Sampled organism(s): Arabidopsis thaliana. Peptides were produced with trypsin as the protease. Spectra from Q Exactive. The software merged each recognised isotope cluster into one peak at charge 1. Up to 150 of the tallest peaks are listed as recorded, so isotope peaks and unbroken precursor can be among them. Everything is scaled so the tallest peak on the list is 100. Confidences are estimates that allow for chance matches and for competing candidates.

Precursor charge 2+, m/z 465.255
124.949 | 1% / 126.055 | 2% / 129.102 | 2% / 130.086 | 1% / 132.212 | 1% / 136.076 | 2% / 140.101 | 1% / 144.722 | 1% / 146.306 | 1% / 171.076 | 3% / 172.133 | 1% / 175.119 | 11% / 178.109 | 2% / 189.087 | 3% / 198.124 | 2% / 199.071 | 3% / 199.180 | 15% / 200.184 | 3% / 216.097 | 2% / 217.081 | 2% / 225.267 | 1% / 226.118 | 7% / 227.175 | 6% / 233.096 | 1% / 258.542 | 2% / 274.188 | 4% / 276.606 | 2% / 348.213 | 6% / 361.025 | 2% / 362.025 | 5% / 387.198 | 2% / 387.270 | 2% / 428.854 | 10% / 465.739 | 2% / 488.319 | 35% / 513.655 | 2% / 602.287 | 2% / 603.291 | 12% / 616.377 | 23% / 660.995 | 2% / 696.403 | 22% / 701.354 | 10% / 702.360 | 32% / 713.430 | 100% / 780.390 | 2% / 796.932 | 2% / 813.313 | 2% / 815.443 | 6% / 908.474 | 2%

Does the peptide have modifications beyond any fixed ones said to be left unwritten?
No modification to report.

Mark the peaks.
175.119,y1
274.188,y2
387.270,y3
488.319,y4
616.377,y5
713.430,y6
217.081,b2
696.403,y6-NH3
348.213,y6-H2O++
199.071,b2-H2O
189.087,a2
198.124,int PQ-CO
226.118,int PQ

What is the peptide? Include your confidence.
{"ESPQTLVR": "99%"}